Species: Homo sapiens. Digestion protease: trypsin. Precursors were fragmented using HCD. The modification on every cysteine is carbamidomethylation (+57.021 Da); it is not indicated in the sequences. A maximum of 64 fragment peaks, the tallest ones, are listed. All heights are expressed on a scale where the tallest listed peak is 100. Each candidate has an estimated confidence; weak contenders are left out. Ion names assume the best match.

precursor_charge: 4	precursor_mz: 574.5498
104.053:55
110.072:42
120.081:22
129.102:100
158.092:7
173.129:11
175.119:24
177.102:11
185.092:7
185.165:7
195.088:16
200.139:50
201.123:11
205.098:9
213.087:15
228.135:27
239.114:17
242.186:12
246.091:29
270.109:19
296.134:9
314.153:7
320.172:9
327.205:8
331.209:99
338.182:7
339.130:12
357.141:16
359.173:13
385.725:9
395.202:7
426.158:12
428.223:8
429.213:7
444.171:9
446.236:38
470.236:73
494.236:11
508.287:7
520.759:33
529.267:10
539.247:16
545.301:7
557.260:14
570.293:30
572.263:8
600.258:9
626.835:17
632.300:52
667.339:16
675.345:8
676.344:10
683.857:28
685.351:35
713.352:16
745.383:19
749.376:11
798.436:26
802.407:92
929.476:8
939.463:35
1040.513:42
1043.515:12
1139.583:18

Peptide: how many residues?
It has 22 residues.

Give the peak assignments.
M immonium 104.053
H immonium 110.072
y1-NH3 158.092
SL-CO internal 173.129
y1 175.119
PD-CO internal 185.092
HG internal 195.088
NI-CO internal 200.139
SL internal 201.123
PD internal 213.087
NI internal 228.135
TH internal 239.114
b2 242.186
MN internal 246.091
PDG internal 270.109
THG internal 296.134
VTH-H2O internal 320.172
NIV internal 327.205
y3 331.209
VTH internal 338.182
PDGS internal 357.141
LMN internal 359.173
VTHG internal 395.202
y4-H2O 428.223
y4-NH3 429.213
PDGSS internal 444.171
y4 446.236
y9^2+ 470.236
y10^2+ 520.759
PDGSSL internal 557.260
y11^2+ 570.293
y12^2+ 626.835
y6 632.300
b7-H2O 667.339
y13-NH3^2+ 675.345
y13^2+ 683.857
b7 685.351
y7 745.383
y14^2+ 749.376
b8 798.436
y8 802.407
b9 929.476
y9 939.463
y10 1040.513
b10 1043.515
y11 1139.583

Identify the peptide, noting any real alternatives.
IKPDGSSLMNIVTHGIGEN[+0.9840]GVR [almost certain]

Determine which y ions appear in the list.
y1, y3, y4, y6, y7, y8, y9, y10, y11, y12, y13 and y14.

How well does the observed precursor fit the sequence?
The calculated m/z comes out at 574.5495, for an error of +0.5 ppm.